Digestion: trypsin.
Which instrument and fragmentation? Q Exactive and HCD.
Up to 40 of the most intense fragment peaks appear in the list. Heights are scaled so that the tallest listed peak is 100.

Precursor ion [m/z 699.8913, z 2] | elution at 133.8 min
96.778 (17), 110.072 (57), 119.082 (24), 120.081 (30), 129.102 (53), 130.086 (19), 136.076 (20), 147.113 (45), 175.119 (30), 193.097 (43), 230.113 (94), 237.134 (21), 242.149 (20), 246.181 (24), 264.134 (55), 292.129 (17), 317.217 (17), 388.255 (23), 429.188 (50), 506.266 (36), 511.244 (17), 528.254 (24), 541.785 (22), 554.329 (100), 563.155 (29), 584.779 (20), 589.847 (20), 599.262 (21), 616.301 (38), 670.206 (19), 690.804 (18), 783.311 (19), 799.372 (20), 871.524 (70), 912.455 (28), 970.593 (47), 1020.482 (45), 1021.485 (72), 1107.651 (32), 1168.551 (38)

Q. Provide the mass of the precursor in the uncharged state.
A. Evaluating 2 × (m/z − 1.00728) gives 1397.768 Da.

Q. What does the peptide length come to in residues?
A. Number of residues: 13.

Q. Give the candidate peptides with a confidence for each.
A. (cam)-YAHVGDVIVAAVK
Reliability: 85%
Not ruled out: another sequence or form, probability 15%

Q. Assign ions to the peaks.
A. 554.33 = y11++; 871.52 = y9+; 110.07 = immonium H; 264.13 = a2+; 129.10 = y1-H2O+; 429.19 = b3+; 970.59 = y10+; 147.11 = y1+; 193.10 = a1+; 506.27 = b9++; 1107.65 = y11+; 912.46 = b8+; 528.25 = b4+; 246.18 = y2+; 388.26 = y4+; 541.79 = b10++; 237.13 = int(HV); 589.85 = y12++; 136.08 = immonium Y; 799.37 = b7+; 242.15 = int(VAA); 130.09 = y1-NH3+; 292.13 = b2+; 317.22 = y3+

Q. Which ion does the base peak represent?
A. Identity of m/z 554.329: y11++ - the last 11 residues (HVGDVIVAAVK), charge 2+.

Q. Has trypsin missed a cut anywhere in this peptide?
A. None were missed.